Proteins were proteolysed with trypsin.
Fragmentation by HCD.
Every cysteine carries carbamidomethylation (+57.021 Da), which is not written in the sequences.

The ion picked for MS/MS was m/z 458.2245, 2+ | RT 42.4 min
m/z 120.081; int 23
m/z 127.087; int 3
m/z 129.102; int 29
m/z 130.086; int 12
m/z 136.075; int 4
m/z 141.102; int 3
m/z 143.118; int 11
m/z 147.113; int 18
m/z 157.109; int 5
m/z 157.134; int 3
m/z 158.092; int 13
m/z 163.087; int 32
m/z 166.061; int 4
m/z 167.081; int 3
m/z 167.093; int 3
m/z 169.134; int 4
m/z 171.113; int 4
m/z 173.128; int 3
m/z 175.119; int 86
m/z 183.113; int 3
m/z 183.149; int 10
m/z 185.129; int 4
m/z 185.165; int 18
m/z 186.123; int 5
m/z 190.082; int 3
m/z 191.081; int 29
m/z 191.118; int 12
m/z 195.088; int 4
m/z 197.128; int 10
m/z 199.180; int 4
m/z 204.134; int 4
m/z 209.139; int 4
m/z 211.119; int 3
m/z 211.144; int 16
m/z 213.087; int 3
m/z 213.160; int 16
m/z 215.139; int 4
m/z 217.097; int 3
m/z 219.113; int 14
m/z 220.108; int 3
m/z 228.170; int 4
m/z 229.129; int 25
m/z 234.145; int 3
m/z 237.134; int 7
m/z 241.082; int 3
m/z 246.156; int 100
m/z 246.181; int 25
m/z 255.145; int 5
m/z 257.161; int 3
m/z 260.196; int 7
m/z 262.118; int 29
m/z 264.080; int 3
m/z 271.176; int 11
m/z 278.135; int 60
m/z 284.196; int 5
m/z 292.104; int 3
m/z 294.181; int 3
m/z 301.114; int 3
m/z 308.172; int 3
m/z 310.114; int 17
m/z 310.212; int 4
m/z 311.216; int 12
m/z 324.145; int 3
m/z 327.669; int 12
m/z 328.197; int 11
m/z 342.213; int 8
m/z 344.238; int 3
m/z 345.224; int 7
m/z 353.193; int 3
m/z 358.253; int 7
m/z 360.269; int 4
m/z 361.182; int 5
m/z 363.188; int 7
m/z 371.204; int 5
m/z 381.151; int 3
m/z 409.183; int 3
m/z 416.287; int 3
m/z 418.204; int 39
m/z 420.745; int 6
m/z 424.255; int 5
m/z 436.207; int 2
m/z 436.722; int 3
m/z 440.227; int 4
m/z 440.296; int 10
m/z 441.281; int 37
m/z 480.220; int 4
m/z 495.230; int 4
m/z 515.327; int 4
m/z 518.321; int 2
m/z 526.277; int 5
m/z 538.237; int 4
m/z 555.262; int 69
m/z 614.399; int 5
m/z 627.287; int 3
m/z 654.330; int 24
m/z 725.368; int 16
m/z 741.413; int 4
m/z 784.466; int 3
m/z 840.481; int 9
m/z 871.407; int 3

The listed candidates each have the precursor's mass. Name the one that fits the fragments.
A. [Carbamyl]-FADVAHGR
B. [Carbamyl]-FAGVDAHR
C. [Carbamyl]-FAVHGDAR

C
A count of matched b and y ions gives 7 for A, 8 for B and 11 for C.

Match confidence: 0.99
Fragment annotation:
- 246.156: y2
- 175.119: y1
- 555.262: b5
- 278.135: b5(2+)
- 418.204: y4
- 163.087: a1
- 262.118: b2
- 191.081: b1
- 229.129: y2-NH3
- 654.330: y6
- 120.081: imm F
- 310.114: int HGD
- 725.368: y7
- 158.092: y1-NH3
- 327.669: y6(2+)
- 143.118: int AV-CO
- 237.134: int VH
- 363.188: y7(2+)
- 157.109: y1-H2O
- 538.237: y5-NH3
- 195.088: int HG
- 209.139: int VH-CO
- 171.113: int AV
- 308.172: int AVH
- 167.093: int HG-CO
- 409.183: int VHGD
- 381.151: int HGDA